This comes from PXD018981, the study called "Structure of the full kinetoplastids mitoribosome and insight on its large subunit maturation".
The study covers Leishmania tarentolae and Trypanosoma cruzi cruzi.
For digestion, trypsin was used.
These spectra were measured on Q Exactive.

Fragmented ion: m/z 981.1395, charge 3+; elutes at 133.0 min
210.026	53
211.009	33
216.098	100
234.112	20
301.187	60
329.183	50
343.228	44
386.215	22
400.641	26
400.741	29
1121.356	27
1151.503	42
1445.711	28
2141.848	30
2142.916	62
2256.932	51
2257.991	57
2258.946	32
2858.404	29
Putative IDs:
1. SAGLYDWSRDAALC[Carbamidomethyl]ESMLDDRQLLR, 0.60
2. something unlisted, 0.40
Observed mass: 2940.397 Da
Assigned peaks:
y5^2	343.228
y6^2 +D	400.741
b3 +SAG	216.098
b4 +L	329.183
b10	1151.503
a4	301.187